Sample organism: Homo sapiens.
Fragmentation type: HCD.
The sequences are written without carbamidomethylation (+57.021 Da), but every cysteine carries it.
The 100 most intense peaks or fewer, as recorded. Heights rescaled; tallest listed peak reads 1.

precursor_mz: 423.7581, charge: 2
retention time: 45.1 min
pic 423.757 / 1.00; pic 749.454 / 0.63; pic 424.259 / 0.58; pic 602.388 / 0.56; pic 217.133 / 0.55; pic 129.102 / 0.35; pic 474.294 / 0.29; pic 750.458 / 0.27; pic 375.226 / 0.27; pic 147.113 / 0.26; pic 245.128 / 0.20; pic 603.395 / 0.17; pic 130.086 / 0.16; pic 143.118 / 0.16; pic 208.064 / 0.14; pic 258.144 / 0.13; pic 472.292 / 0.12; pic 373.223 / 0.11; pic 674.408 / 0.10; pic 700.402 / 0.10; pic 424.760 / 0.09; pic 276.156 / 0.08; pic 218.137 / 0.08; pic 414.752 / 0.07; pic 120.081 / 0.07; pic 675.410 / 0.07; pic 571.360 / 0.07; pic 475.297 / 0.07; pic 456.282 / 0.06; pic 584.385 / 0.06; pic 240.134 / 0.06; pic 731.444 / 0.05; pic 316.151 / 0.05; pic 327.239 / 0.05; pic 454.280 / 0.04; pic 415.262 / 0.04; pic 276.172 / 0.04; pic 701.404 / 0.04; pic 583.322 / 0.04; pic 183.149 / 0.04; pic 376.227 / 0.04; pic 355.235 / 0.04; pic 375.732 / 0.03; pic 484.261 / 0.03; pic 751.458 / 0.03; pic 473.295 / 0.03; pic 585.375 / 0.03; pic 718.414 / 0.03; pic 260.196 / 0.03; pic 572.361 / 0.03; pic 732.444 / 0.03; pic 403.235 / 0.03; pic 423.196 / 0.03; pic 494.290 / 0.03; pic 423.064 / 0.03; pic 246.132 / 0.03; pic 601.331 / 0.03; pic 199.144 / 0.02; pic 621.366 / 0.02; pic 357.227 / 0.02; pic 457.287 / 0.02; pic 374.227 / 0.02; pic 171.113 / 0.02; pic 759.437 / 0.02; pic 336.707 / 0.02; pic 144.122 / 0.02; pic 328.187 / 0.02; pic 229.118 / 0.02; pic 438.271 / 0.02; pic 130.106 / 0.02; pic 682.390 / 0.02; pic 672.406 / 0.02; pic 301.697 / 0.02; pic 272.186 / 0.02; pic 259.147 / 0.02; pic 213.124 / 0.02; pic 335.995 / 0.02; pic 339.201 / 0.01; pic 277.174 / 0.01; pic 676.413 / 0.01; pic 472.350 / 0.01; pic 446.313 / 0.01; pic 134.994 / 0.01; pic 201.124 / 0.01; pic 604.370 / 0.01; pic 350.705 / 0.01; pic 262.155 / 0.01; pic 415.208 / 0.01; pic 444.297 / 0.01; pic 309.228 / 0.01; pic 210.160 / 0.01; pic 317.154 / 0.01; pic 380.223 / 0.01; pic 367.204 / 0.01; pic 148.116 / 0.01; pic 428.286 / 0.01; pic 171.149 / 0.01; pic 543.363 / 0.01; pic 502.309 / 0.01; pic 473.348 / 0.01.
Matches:
#1 PFKVVEK [99%]
Formula: C41H67N9O10
Calculated monoisotopic mass: 845.5011 Da
Explained intensity: 82%
Bond coverage: 6 of 6
From protein: Endoplasmic reticulum chaperone BiP (HSPA5, P11021)
Location: 116-122
Order not shown by the fragments: none
Identified fragments:
| m/z | ion |
|---|---|
| 147.113 | y1 |
| 276.156 | y2 |
| 375.226 | y3 |
| 474.294 | y4 |
| 602.388 | y5 |
| 301.697 | y5²⁺ |
| 749.454 | y6 |
| 245.128 | b2 |
| 373.223 | b3 |
| 472.292 | b4 |
| 571.360 | b5 |
| 700.402 | b6 |
| 350.705 | b6²⁺ |
| 129.102 | y1-H2O |
| 130.086 | y1-NH3 |
| 258.144 | y2-H2O |
| 456.282 | y4-H2O |
| 731.444 | y6-H2O |
| 454.280 | b4-H2O |
| 682.390 | b6-H2O |
| 217.133 | a2 |
| 444.297 | a4 |
| 543.363 | a5 |
| 672.406 | a6 |
| 414.752 | p-H2O²⁺ |
| 423.757 | p²⁺ |
| 171.149 | int(VV-CO) |
| 199.144 | int(VV) |
| 201.124 | int(VE-CO) |
| 229.118 | int(VE) |
| 276.172 | int(FK) |
| 327.239 | int(KVV) |
| 328.187 | int(VVE) |
| 120.081 | Imm-F |
| 130.106 | y1-H2O+i |
| 148.116 | y1+i |
| 218.137 | a2+i |
| 246.132 | b2+i |
| 259.147 | y2-H2O+i |
| 277.174 | int(FK)+i |
| 374.227 | b3+i |
| 376.227 | y3+i |
| 424.259 | p²⁺+i |
| 424.760 | p²⁺+2i |
| 457.287 | y4-H2O+i |
| 473.295 | b4+i |
| 475.297 | y4+i |
| 572.361 | b5+i |
| 603.395 | y5+i |
| 701.404 | b6+i |
| 732.444 | y6-H2O+i |
| 750.458 | y6+i |
| 751.458 | y6+2i |